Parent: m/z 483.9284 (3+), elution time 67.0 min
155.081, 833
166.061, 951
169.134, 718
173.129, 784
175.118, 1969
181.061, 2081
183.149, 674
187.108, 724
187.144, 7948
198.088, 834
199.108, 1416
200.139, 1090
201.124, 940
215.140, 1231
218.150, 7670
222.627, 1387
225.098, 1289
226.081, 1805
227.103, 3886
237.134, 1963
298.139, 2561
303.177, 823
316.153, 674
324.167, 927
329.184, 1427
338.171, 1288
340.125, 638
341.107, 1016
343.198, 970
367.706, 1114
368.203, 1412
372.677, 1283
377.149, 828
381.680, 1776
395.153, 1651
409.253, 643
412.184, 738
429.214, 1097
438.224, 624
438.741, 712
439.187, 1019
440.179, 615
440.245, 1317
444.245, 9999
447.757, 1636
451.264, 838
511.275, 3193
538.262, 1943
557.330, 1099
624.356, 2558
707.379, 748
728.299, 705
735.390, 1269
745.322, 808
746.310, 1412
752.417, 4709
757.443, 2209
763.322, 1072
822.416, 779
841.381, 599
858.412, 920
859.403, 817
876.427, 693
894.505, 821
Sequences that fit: {"QNDVVHSLIPEAK": "very likely"}
Modifications: none
Formula: C63H104N18O21
Calculated monoisotopic mass: 1448.7623 Da
Precursor error: +0.7 ppm
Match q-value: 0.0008
Protein match: Anti-sigma factor, negative regulator of sigma24 activity (rseB, Q1LKM6)
Organism: Cupriavidus metallidurans
Stretches of unproven order: Q1-V5, S7-L8, P10-E11, A12-K13
Annotation:
155.081, 833 none
166.061, 951 none
169.134, 718 none
173.129, 784 none
175.118, 1969 none
181.061, 2081 none
183.149, 674 none
187.108, 724 none
187.144, 7948 none
198.088, 834 none
199.108, 1416 none
200.139, 1090 y2-H2O
201.124, 940 y2-NH3
215.140, 1231 none
218.150, 7670 y2
222.627, 1387 y4^2+
225.098, 1289 b2-H2O
226.081, 1805 b2-NH3
227.103, 3886 none
237.134, 1963 none
298.139, 2561 int. PEA
303.177, 823 none
316.153, 674 none
324.167, 927 int. VHS
329.184, 1427 y3-H2O
338.171, 1288 none
340.125, 638 b3-H2O
341.107, 1016 b3-NH3
343.198, 970 none
367.706, 1114 none
368.203, 1412 none
372.677, 1283 none
377.149, 828 none
381.680, 1776 b7-H2O^2+
395.153, 1651 none
409.253, 643 none
412.184, 738 none
429.214, 1097 none
438.224, 624 b8-H2O^2+
438.741, 712 none
439.187, 1019 none
440.179, 615 b4-NH3
440.245, 1317 none
444.245, 9999 y4
447.757, 1636 y8^2+
451.264, 838 int. HSLI
511.275, 3193 none
538.262, 1943 b5-H2O
557.330, 1099 y5
624.356, 2558 none
707.379, 748 none
728.299, 705 none
735.390, 1269 none
745.322, 808 none
746.310, 1412 none
752.417, 4709 none
757.443, 2209 y7
763.322, 1072 none
822.416, 779 none
841.381, 599 none
858.412, 920 none
859.403, 817 none
876.427, 693 b8-NH3
894.505, 821 y8

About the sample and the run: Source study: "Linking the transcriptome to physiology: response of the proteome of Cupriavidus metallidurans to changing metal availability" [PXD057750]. The analysed material came from Cupriavidus metallidurans CH34. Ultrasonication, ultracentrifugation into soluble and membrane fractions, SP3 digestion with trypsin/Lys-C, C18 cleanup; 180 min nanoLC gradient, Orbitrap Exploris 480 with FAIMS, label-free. Sample details: medium: Tris-buffered mineral salt medium with sodium gluconate. Digested with trypsin. How were the spectra acquired? On Orbitrap Exploris 480, using HCD.